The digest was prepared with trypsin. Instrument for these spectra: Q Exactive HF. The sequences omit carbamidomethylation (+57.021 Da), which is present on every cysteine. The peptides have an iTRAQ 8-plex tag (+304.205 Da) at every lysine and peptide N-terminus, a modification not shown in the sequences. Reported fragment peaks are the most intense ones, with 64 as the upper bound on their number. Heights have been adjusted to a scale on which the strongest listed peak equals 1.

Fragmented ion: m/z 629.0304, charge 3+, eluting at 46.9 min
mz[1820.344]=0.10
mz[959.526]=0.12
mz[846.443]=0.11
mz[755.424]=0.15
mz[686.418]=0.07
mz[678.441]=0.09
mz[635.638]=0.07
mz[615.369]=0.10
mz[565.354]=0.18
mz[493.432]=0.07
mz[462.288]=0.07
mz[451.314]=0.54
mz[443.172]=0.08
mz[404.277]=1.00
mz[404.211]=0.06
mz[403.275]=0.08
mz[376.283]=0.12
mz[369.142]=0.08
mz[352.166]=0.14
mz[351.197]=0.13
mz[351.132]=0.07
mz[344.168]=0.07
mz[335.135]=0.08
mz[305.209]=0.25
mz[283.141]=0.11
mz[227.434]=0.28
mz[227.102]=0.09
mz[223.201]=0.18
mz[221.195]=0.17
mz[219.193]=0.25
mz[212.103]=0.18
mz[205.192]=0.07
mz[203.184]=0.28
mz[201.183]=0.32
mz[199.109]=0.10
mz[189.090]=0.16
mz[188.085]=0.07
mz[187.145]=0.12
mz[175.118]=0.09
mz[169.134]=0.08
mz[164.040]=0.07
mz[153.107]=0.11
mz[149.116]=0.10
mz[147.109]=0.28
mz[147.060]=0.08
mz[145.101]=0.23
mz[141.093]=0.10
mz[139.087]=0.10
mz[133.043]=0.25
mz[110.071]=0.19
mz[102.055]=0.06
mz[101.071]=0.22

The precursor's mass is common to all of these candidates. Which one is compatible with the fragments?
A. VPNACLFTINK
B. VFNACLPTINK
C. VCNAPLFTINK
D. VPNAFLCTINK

A, i.e. VPNACLFTINK.

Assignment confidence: near certain, 99%
Peaks accounted for: b1 = 404.28 | y1 = 451.31 | intact tag = 305.21 | C(cam) immonium = 133.04 | y2 = 565.35 | a1 = 376.28 | b6 = 959.53 | b5 = 846.44 | b3 = 615.37 | y3 = 678.44 | b4 = 686.42